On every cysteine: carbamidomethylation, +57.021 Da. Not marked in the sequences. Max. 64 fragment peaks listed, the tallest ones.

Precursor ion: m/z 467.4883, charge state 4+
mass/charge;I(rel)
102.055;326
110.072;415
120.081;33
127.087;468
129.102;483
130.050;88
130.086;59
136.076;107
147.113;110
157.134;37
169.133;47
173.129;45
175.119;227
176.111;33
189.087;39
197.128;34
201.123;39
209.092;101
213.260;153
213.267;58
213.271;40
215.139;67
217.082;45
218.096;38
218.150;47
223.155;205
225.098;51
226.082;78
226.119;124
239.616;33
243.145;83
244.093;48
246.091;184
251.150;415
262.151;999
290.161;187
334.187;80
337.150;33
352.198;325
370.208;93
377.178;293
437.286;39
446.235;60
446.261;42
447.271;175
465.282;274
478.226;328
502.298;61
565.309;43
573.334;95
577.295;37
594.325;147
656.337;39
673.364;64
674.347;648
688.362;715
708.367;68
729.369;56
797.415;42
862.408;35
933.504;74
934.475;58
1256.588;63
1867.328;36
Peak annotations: y1 at 175.119, y2 at 262.151, y3 at 377.178, y4 at 478.226, y4^2+ at 239.616, y5 at 577.295, y6 at 674.347, b2 at 251.150, b3 at 352.198, b4 at 465.282, b5 at 594.325, b6 at 708.367, y6-18 at 656.337, y11-17 at 1256.588, b3-18 at 334.187, b4-18 at 447.271, a2 at 223.155, a4 at 437.286, int. PV-28 at 169.133, int. VT-28 at 173.129, int. TN[Deamidated]-28 at 189.087, int. PV at 197.128, int. VT at 201.123, int. IT at 215.139, int. TN[Deamidated] at 217.082, int. EN-18 at 226.082, int. NK at 243.145, int. EN at 244.093, immonium E at 102.055, immonium H at 110.072
Proposed peptide: HITLENNENKPVTN[Deamidated]SR
Est. probability: 0.99
Alternatives: n/a
Formula: C77H127N25O29
Monoisotopic mass: 1865.9232 Da
Mass error: +0.5 ppm
Cleavages seen: 11 of 15
Order taken from the database: H1-I2, N7-K10

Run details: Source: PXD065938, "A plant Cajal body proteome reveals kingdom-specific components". Sample organism: Nicotiana benthamiana. The sample: material: leaf; extract: streptavidin-enriched biotinylated proteins; treatment: biotin labelling; method: Q Exactive HF, top7; pooled peak list. Proteolysis: trypsin. Multiply charged fragments may be listed at their singly charged m/z, since the data were charge-deconvoluted.